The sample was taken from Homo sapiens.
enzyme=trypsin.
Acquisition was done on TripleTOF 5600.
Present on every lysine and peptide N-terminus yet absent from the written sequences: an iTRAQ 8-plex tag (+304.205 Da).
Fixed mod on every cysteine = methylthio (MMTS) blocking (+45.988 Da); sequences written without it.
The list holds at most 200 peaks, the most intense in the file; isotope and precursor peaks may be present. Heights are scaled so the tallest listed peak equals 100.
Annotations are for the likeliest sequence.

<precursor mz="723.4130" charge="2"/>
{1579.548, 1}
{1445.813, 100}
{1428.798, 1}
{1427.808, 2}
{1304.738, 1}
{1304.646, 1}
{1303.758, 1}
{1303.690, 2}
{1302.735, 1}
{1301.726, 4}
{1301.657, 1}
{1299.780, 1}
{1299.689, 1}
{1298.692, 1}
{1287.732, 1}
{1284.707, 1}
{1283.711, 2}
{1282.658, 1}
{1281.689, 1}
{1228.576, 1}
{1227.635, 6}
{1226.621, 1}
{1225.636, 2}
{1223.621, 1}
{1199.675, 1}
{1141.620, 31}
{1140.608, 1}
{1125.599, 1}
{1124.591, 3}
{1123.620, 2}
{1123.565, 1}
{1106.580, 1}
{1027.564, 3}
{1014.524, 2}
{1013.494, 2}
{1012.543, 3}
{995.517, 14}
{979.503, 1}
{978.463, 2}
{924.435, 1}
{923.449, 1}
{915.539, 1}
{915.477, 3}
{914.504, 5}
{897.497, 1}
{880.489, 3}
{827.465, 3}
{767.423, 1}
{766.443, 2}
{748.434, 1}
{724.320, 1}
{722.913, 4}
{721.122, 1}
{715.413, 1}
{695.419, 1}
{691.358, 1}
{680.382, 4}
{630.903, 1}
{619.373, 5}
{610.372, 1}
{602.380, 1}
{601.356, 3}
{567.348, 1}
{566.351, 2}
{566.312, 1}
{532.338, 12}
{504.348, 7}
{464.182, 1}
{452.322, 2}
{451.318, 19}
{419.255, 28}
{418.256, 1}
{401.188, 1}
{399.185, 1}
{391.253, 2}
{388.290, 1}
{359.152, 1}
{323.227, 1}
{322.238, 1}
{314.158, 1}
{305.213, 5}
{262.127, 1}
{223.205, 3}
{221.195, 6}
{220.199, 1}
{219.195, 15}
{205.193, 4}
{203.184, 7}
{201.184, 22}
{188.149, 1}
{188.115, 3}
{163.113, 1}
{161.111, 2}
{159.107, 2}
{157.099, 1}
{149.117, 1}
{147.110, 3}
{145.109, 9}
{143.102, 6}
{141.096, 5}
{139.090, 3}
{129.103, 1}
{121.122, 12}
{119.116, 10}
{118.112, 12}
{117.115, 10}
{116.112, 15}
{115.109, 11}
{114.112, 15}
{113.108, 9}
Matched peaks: 451.318 y1 +K, 566.351 y2 +D, 680.382 y3 +N, 827.465 y4 +F, 914.504 y5 +S, 1027.564 y6 +I, 419.255 b1 +N, 532.338 b2 +I, 619.373 b3 +S, 766.443 b4 +F, 880.489 b5 +N, 995.517 b6 +D, 601.356 b3-H2O, 748.434 b4-H2O, 391.253 a1, 504.348 a2, 464.182 internal-SFND, 305.213 cleaved tag, 113.108 reporter ion, 114.112 reporter ion, 115.109 reporter ion, 116.112 reporter ion, 117.115 reporter ion, 118.112 reporter ion, 119.116 reporter ion, 121.122 reporter ion, 452.322 y1 iso1
Sequence: NISFNDK
Estimated confidence: 99%
PTMs: only the fixed ones
Chemical formula: C50[13C]14H104N16[15N]2O19
Monoisotopic mass: 1444.8136 Da
Matched intensity: 42%
Precursor neutral mass: 1444.811 Da